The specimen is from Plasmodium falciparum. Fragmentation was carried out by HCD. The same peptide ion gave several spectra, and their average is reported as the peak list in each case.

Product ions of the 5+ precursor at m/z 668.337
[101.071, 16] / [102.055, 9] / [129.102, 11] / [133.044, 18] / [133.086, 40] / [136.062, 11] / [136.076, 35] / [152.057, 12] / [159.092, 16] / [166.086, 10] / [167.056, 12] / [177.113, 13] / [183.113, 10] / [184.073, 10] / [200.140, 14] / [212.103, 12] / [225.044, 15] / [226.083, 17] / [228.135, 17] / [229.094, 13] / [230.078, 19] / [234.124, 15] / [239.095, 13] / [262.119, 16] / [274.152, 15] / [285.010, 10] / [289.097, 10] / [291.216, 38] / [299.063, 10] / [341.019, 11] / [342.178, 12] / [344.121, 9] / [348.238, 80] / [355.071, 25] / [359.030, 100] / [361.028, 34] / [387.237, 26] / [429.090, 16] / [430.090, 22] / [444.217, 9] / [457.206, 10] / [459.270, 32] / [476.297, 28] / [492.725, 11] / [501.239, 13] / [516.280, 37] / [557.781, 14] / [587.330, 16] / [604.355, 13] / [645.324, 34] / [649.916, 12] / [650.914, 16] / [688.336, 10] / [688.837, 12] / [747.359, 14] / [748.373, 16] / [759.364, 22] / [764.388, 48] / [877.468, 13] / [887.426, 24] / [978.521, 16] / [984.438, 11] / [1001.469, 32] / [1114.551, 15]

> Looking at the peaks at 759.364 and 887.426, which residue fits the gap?
The two peaks differ by 128.062; this matches glutamine (Q), residue mass 128.059.

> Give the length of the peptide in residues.
The peptide has 26 residues.

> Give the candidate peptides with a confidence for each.
[+144.1021]-EIEENQNINFSSILDNNIQTIC[+57.0215]QQGK[+144.1021] (0.99)

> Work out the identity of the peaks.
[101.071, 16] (Imm-Q) / [102.055, 9] (Imm-E) / [129.102, 11] (?) / [133.044, 18] (Imm-C(cam)) / [133.086, 40] (?) / [136.062, 11] (?) / [136.076, 35] (?) / [152.057, 12] (?) / [159.092, 16] (?) / [166.086, 10] (?) / [167.056, 12] (?) / [177.113, 13] (?) / [183.113, 10] (?) / [184.073, 10] (?) / [200.140, 14] (int NI-CO) / [212.103, 12] (?) / [225.044, 15] (?) / [226.083, 17] (?) / [228.135, 17] (int NI) / [229.094, 13] (int NN) / [230.078, 19] (int DN) / [234.124, 15] (int NF-CO) / [239.095, 13] (?) / [262.119, 16] (int NF) / [274.152, 15] (b1) / [285.010, 10] (?) / [289.097, 10] (int C[+57.0215]Q) / [291.216, 38] (y1) / [299.063, 10] (?) / [341.019, 11] (?) / [342.178, 12] (int NIN) / [344.121, 9] (int DNN) / [348.238, 80] (y2) / [355.071, 25] (?) / [359.030, 100] (?) / [361.028, 34] (?) / [387.237, 26] (b2) / [429.090, 16] (?) / [430.090, 22] (?) / [444.217, 9] (?) / [457.206, 10] (int LDNN) / [459.270, 32] (y3-NH3) / [476.297, 28] (y3) / [492.725, 11] (?) / [501.239, 13] (?) / [516.280, 37] (b3) / [557.781, 14] (?) / [587.330, 16] (y4-NH3) / [604.355, 13] (y4) / [645.324, 34] (b4) / [649.916, 12] (?) / [650.914, 16] (?) / [688.336, 10] (?) / [688.837, 12] (?) / [747.359, 14] (y5-NH3) / [748.373, 16] (?) / [759.364, 22] (b5) / [764.388, 48] (y5) / [877.468, 13] (y6) / [887.426, 24] (b6) / [978.521, 16] (y7) / [984.438, 11] (b7-NH3) / [1001.469, 32] (b7) / [1114.551, 15] (b8)

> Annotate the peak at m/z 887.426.
The ion b6 gives the peak at m/z 887.426; it corresponds to the first 6 residues (EIEENQ), charge 1+.

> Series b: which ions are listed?
b1, b2, b3, b4, b5, b6, b7 and b8.

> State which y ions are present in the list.
y1, y2, y3, y4, y5, y6 and y7.